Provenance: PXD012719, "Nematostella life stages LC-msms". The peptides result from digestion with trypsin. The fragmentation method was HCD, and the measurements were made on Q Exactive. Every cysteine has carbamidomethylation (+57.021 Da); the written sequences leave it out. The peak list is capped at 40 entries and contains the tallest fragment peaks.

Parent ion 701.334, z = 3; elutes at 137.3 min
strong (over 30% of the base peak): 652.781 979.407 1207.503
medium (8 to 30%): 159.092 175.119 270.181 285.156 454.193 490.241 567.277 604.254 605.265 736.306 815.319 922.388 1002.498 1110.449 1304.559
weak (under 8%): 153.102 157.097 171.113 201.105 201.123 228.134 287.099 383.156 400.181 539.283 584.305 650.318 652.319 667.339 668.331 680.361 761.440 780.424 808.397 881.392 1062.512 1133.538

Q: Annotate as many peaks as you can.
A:
159.092,Imm-W
171.113,int. GL
175.119,y1
201.123,a2
285.156,int. NGL
287.099,int. DNG
383.156,b4-NH3
400.181,b4
490.241,y3
567.277,b6-NH3
584.305,b6
604.254,y9 2+
605.265,y4
652.781,y10 2+
680.361,b7-NH3
736.306,y5
780.424,b8-H2O
922.388,y6
979.407,y7
1110.449,y8
1207.503,y9
1304.559,y10

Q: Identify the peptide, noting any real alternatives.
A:
* LDNGLALTPPMGWMDWER: 0.99

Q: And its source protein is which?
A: Alpha-galactosidase (NEMVEDRAFT_v1g170108, A7SFR2), residues 22 to 39.

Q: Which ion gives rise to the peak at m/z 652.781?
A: For m/z 652.781, the assignment is y10 2+: the last 10 residues (PPMGWMDWER), charge 2+.